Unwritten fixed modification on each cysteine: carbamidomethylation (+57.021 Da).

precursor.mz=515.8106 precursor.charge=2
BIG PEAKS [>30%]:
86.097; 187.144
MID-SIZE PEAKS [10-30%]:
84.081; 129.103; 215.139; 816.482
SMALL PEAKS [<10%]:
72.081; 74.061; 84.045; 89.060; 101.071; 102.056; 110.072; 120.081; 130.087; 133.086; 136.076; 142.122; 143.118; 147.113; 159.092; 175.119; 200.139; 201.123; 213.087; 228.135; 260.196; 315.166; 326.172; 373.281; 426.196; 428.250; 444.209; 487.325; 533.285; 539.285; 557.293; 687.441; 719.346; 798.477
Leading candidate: TIESINILK, high
Mods: none | Precursor mass error: -0.4 ppm | Share of listed intensity explained: 77% | Cleavages seen: 6 of 8 | Protein's organism: Mus musculus | Precursor neutral mass: 1029.607 Da | Order not shown by the fragments: T1-I2, S4-I5
Ions assigned: 74.06 -> a(1) | 84.05 -> Imm-E-18 | 84.08 -> Imm-K-17 | 86.10 -> Imm-L/I | 102.06 -> Imm-E | 129.10 -> y(1)-18 | 130.09 -> y(1)-17 | 147.11 -> y(1) | 187.14 -> a(2) | 200.14 -> internal-IN-28 | 201.12 -> internal-SI | 215.14 -> b(2) | 228.14 -> internal-IN | 260.20 -> y(2) | 315.17 -> internal-SIN | 326.17 -> b(3)-18 | 373.28 -> y(3) | 428.25 -> internal-SINI | 444.21 -> internal-ESIN | 487.33 -> y(4) | 687.44 -> y(6) | 798.48 -> y(7)-18 | 816.48 -> y(7)

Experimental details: Sample organism: Mus musculus. Experimental condition: strain: B16F10; material: cells; genotype: stable expression of TurboID-MFN2; extract: streptavidin pull-down of biotinylated proteins. The peptides come from proteins digested with trypsin. The instrument in this experiment was Q Exactive; ions were fragmented by HCD.